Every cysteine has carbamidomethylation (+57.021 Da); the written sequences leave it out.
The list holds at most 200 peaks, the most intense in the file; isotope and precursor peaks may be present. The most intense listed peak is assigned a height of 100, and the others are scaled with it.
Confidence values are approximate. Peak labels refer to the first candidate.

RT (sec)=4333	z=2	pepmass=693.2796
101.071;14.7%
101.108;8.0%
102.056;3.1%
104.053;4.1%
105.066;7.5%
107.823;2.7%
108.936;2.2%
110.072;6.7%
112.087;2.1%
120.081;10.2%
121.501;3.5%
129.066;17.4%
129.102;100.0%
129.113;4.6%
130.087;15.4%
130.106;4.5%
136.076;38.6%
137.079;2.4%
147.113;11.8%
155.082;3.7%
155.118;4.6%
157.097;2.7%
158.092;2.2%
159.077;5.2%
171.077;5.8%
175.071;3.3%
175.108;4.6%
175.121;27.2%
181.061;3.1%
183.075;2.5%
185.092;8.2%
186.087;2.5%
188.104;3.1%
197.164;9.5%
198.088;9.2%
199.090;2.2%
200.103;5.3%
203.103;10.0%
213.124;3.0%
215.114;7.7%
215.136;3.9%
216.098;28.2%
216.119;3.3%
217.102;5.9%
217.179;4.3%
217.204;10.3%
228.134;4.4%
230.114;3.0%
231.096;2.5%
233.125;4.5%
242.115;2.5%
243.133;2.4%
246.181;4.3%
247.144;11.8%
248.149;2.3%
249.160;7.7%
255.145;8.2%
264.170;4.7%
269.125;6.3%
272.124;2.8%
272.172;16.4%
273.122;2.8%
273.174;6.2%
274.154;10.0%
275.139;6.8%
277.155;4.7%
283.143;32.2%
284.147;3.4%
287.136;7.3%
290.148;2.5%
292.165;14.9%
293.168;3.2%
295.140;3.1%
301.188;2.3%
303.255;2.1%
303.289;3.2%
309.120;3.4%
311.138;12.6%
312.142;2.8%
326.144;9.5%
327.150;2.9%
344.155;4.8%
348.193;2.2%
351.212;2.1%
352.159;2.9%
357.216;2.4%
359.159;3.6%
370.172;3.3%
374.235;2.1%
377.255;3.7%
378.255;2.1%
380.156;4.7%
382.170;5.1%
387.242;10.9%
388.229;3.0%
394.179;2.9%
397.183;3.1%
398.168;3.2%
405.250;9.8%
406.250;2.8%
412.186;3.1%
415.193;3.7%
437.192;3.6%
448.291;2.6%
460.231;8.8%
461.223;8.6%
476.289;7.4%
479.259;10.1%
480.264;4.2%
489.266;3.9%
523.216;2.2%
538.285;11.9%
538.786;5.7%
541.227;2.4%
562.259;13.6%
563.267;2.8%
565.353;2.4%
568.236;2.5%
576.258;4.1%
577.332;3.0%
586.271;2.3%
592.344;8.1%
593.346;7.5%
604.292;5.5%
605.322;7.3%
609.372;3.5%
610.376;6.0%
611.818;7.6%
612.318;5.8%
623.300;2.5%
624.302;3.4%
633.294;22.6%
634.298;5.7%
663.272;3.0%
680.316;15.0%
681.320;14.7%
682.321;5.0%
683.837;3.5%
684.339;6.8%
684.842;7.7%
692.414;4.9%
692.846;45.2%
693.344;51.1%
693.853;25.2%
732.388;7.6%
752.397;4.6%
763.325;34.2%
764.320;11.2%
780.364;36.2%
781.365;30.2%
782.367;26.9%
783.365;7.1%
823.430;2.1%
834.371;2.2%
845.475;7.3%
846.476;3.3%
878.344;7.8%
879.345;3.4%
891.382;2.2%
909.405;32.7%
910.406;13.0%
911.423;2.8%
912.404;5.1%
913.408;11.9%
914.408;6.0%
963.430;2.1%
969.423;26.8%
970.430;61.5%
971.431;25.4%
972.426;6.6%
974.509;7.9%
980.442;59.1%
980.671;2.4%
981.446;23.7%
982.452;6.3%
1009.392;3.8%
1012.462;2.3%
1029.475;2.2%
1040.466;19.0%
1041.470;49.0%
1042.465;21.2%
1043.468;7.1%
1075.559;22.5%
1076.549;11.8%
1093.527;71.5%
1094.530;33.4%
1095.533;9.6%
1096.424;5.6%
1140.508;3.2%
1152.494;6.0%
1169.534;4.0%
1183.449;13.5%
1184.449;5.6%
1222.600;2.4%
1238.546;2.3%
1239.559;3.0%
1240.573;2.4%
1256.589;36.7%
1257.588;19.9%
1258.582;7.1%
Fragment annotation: 175.121 (y1) | 437.192 (y3) | 763.325 (y6) | 382.170 (y6^2) | 878.344 (y7) | 1009.392 (y8) | 1096.424 (y9) | 1183.449 (y10) | 203.103 (b2) | 158.092 (y1-17) | 185.092 (b2-18) | 272.124 (b3-18) | 359.159 (b4-18) | 175.108 (a2) | 104.053 (immonium M) | 112.087 (immonium R-17) | 129.113 (immonium R) | 879.345 (y7+i) | 1184.449 (y10+i)
Ranked matches:
- TTSSMDPNDMMR (90%)
Precursor mass error: +1.8 ppm | Matched intensity: 8% | Bonds covered: 7 of 11 | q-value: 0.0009 | Residues whose order the peaks leave open: P7-D9
Probably co-isolated: GASQAGMTGYGMPR, charge 2, m/z 692.31; its peaks: 129.066 (b2) | 216.098 (b3) | 272.172 (y2) | 344.155 (b4) | 415.193 (b5) | 460.231 (y4) | 623.300 (y5) | 680.316 (y6) | 781.365 (y7) | 912.404 (y8) | 969.423 (y9) | 1040.466 (y10)

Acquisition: The sample material stems from Homo sapiens. Tissue lysed in 5% SDS, S-Trap digestion with trypsin, nanoUPLC C18 (T3 HSS) 150 min gradient, Q Exactive HFX, data-dependent acquisition Top20. Sample details: material: brain tissue; clinical group: idiopathic Parkinson's disease. enzyme=trypsin. Note that fragmentation was by HCD.